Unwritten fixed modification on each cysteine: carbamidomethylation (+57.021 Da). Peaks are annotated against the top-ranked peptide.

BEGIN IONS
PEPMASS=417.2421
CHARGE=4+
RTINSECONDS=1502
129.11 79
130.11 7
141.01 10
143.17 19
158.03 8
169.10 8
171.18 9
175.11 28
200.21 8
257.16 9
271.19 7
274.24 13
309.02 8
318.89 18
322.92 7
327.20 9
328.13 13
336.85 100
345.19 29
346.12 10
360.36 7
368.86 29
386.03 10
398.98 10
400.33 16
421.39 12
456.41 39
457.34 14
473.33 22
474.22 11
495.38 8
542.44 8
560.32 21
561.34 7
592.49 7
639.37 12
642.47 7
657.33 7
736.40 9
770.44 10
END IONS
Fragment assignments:
  143.17 b2
  158.03 y1-NH3
  175.11 y1
  257.16 y2-NH3
  271.19 b3
  274.24 y2
  327.20 y3-H2O
  345.19 y3
  400.33 b4-H2O
  421.39 b8^2+
  456.41 b9^2+ or y4-NH3
  473.33 y4
  560.32 y5
  561.34 y5 iso1
  639.37 y6-H2O
  657.33 y6
  736.40 y7-H2O
Peptide matches:
1) AAKFPTKPAPPSQAVR | 99%
Chemical formula: C76H124N22O20; Error: +1.8 ppm; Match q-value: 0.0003; Protein: RGG repeats nuclear RNA binding protein C (RGGC, Q9LVT8); Organism: Arabidopsis thaliana; Neutral mass: 1664.939 Da; Stretches of unproven order: F4-P8, A9-P10

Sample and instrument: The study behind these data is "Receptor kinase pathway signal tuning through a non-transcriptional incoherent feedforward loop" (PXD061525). Derived from Arabidopsis thaliana. The study asks how CLE45 peptide signalling through the receptor kinase BAM3 regulates its downstream effector MAKR5 in Arabidopsis vascular development. MAKR5-GFP was immunoprecipitated from wild-type or bam3-2 backgrounds after mock or CLE45 treatment in three experiments (roots, seedlings, VISUAL-assay cotyledons). Interactors and MAKR5 phosphorylation were analysed by LC-MS/MS. Digestion was done with trypsin. Spectra were acquired on Orbitrap Fusion. The fragment scans are low resolution (about ±0.5 m/z).